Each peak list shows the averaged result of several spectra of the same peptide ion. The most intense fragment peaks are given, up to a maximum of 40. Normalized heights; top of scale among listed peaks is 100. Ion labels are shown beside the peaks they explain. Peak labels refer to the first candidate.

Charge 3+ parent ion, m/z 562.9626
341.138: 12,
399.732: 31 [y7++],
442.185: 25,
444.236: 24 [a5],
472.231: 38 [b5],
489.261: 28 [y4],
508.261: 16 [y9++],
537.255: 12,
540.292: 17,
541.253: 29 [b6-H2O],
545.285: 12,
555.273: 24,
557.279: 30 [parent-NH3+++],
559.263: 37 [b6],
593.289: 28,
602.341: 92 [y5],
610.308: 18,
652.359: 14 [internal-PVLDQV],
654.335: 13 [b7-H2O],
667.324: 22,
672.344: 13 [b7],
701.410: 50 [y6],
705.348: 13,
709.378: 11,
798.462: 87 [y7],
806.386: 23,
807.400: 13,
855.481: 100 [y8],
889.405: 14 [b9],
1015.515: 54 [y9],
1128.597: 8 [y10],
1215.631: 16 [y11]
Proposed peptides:
* VTDGVSLC[+57.0215]GPVLDQVK - confident
Formula: C72H123N19O25S | Explained intensity: 75% | Cleavages seen: 8 of 15

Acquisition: Organism: Zea mays. MS/MS fragmentation: CID.